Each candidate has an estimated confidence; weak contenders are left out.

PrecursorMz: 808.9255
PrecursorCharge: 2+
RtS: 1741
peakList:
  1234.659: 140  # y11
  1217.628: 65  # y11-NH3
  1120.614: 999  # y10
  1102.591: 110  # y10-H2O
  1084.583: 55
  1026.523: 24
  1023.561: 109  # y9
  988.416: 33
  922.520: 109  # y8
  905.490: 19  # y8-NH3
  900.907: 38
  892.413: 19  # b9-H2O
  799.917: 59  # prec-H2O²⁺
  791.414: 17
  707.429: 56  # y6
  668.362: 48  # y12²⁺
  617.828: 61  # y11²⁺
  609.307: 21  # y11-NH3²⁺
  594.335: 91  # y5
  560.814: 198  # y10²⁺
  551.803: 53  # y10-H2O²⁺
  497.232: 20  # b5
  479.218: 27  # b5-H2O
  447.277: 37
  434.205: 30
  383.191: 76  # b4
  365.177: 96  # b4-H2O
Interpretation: (pyro)-QAVTNPTNTIFGSKR (0.99)
Modified residues: cyclisation to pyroglutamate on the N-terminus; Molecular formula: C70H113N21O23; Calculated mass: 1615.8318 Da; Mass error: +2.9 ppm; Matched intensity: 91%; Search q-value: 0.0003; Observed mass: 1615.836 Da; Order not fixed by the main ion series: Q1-V3, N8-T9, F11-R15

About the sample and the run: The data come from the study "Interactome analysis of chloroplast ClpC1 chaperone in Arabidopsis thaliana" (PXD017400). The sample was sourced from Arabidopsis thaliana. Conditions of this sample: material: rosette leaf, StrepTactin affinity eluate. Enzyme used for proteolysis: trypsin. Acquisition instrument: Q Exactive.